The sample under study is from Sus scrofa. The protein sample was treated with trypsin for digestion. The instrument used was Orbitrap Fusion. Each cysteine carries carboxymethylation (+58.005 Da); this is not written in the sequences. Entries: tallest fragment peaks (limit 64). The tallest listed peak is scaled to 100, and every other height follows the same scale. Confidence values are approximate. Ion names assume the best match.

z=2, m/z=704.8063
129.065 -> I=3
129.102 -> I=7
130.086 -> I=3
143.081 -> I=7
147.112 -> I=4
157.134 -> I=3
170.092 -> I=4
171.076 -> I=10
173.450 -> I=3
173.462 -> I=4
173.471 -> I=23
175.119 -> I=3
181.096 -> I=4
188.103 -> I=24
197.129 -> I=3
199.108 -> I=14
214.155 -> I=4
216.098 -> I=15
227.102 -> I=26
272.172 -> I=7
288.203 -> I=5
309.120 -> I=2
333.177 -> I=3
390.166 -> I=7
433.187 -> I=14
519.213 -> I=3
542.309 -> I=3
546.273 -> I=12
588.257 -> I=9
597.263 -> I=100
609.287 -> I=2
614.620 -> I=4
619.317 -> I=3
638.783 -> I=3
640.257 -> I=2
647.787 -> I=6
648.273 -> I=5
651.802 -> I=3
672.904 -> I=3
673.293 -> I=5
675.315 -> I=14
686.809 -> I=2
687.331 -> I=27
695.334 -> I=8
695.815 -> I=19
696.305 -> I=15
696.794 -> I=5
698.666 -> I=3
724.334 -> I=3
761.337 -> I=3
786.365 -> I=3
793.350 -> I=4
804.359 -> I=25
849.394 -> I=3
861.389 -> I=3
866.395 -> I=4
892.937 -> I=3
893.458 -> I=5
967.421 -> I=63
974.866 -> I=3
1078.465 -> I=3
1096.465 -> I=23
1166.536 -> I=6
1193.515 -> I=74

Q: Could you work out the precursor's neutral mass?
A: First m/z − 1.00728, then × 2: 1407.598 Da.

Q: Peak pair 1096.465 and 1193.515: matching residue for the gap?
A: Observed difference: 97.050. Matching residue: proline (P). Residue mass: 97.053.

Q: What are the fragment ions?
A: 175.119 [y1]; 272.172 [y2]; 433.187 [y3]; 546.273 [y4]; 675.315 [y5]; 804.359 [y6]; 967.421 [y7]; 1096.465 [y8]; 1193.515 [y9]; 597.263 [y9^2+]; 647.787 [y10^2+]; 216.098 [b2]; 588.257 [y9-18^2+]; 638.783 [y10-18^2+]; 188.103 [a2]; 181.096 [int TP-18]; 199.108 [int TP]; 227.102 [int PE]; 390.166 [int PEY]; 519.213 [int PEYE]; 761.337 [int PEYEEL]

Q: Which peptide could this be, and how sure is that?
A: NTPEYEELCPR, confident

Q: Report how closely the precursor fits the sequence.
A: Against the calculated m/z of 704.8061, the error is +0.3 ppm.